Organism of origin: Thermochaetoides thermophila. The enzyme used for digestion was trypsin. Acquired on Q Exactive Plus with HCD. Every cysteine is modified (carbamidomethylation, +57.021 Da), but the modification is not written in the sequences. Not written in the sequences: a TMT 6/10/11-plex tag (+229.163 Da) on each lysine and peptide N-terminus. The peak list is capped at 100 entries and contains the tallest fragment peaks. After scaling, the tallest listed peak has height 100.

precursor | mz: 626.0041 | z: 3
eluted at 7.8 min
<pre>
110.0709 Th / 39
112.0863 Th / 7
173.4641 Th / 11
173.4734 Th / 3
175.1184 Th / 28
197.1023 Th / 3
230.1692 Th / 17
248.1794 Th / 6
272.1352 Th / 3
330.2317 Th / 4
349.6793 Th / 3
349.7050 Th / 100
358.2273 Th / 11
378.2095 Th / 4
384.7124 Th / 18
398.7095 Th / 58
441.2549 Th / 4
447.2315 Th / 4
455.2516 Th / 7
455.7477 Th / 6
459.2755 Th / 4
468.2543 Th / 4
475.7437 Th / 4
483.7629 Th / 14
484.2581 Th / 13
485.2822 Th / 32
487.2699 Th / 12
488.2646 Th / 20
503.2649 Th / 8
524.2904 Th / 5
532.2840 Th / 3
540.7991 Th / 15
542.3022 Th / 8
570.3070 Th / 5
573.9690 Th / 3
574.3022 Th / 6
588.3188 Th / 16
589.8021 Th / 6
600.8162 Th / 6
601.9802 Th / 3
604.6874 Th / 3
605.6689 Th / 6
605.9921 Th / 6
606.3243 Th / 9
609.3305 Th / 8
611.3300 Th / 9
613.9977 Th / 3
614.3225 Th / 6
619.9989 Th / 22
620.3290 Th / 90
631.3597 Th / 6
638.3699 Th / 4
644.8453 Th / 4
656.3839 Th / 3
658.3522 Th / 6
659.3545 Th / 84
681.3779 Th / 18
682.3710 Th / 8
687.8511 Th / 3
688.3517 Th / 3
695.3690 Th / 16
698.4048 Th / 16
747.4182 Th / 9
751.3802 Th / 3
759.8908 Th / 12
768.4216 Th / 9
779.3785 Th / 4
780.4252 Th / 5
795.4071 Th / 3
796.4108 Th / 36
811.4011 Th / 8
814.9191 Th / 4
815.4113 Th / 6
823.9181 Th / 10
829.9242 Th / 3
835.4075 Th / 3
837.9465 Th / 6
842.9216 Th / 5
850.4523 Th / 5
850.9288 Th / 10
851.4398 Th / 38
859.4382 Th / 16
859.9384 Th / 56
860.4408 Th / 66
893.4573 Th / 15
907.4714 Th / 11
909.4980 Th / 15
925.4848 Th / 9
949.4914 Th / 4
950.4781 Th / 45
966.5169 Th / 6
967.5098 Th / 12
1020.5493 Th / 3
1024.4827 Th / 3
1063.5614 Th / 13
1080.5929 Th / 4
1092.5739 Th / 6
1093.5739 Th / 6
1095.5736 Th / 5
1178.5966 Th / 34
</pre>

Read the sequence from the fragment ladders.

The precursor's neutral mass is 1874.990 Da, given m/z 626.0041 and charge 3+.

The y series goes from the C-terminus, and its starting value is water plus a proton (19.018):
y1 175.1184: +156.1006 = R
y 485.2822: +310.1638 = an open gap
y 698.4048: +213.1226 = a gap, perhaps G + R, or N + V
y 967.5098: +269.1050 = an open gap
y 1080.5929: +113.0831 = L/I
From the last y ion to the whole peptide (MH+): 795.40 = an open gap

The b series goes from the N-terminus, and its starting value is a proton (1.007):
b1 358.2273: +357.2200 = Q with the terminal +229.16
b2 487.2699: +129.0426 = E
b3 588.3188: +101.0489 = T
b4 659.3545: +71.0357 = A
b5 796.4108: +137.0563 = H
b6 909.4980: +113.0872 = L/I
b7 966.5169: +57.0189 = G
b8 1063.5614: +97.0445 = P
b9 1178.5966: +115.0352 = D

Reading, N- to C-terminus: QETAHLGPD(213.1226 Da)(310.1638 Da)R (unresolved stretches are given as masses). L = Leu or Ile.

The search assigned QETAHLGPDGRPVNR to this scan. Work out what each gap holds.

The gap of 213.1226 is GR, calculated 213.123.
The gap of 310.1638 is PVN, calculated 310.164.
Whole peptide: calculated 1874.991 Da, measured 1874.990.

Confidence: high, 99%
Fragment annotation:
175.1184: y1
485.2822: y4
698.4048: y6
349.7050: y6 2+
455.7477: y8 2+
967.5098: y9
484.2581: y9 2+
1080.5929: y10
540.7991: y10 2+
609.3305: y11 2+
644.8453: y12 2+
695.3690: y13 2+
759.8908: y14 2+
358.2273: b1
487.2699: b2
588.3188: b3
659.3545: b4
796.4108: b5
398.7095: b5 2+
909.4980: b6
455.2516: b6 2+
966.5169: b7
483.7629: b7 2+
1063.5614: b8
532.2840: b8 2+
1178.5966: b9
589.8021: b9 2+
851.4398: b14 2+
272.1352: y2-NH3
468.2543: y4-NH3
681.3779: y6-NH3
893.4573: y8-NH3
447.2315: y8-NH3 2+
950.4781: y9-NH3
475.7437: y9-NH3 2+
600.8162: y11-NH3 2+
751.3802: y14-NH3 2+
570.3070: b3-H2O
779.3785: b5-NH3
949.4914: b7-NH3
687.8511: b11-NH3 2+
330.2317: a1
459.2755: a2
631.3597: a4
768.4216: a5
619.9989: p-H2O 3+
620.3290: p-NH3 3+
110.0709: immonium H
112.0863: immonium R-NH3
230.1692: tag ion
688.3517: b11-NH3 2+ 13C